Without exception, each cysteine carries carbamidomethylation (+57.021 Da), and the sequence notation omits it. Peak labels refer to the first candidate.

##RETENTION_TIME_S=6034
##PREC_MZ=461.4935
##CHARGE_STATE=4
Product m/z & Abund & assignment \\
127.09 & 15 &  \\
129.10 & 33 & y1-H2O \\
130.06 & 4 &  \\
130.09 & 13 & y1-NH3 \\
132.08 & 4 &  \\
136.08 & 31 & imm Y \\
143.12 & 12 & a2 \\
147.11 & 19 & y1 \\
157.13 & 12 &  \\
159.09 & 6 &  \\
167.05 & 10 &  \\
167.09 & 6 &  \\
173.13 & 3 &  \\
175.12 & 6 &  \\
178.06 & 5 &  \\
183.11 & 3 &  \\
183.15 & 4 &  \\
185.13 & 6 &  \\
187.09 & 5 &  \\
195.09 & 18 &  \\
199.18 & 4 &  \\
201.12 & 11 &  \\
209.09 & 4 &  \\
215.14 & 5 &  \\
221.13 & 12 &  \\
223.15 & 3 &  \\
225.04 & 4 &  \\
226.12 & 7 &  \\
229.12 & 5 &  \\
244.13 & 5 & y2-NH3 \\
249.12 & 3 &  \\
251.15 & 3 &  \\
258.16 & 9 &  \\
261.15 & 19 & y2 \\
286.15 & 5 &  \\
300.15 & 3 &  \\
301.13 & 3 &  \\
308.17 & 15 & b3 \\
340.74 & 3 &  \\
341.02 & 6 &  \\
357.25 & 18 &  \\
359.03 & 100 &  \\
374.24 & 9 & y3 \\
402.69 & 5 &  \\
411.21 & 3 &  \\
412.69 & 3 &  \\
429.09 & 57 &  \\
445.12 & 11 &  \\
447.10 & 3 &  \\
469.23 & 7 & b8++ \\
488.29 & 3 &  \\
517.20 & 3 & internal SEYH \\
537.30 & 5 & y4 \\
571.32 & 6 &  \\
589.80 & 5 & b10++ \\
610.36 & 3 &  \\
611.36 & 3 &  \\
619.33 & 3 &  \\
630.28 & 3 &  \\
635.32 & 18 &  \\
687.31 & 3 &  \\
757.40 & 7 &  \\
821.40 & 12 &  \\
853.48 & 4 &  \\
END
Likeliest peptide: LGHISEYHLQQYINK [99%]
PTMs: none
Monoisotopic mass: 1841.9424 Da
Mass error: +1.3 ppm
Intensity explained: 28%
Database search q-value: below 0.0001
Protein's organism: Sparus aurata
Precursor neutral mass: 1841.945 Da
Order not shown by the fragments: L1-H3, I4-H8, L9-Q10

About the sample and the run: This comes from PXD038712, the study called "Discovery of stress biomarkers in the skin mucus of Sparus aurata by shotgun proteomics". The biological source of the sample is Sparus aurata. Sample conditions: material: skin mucus; treatment: repeated net-handling. The proteins had been digested by trypsin. MS/MS acquired on Q Exactive.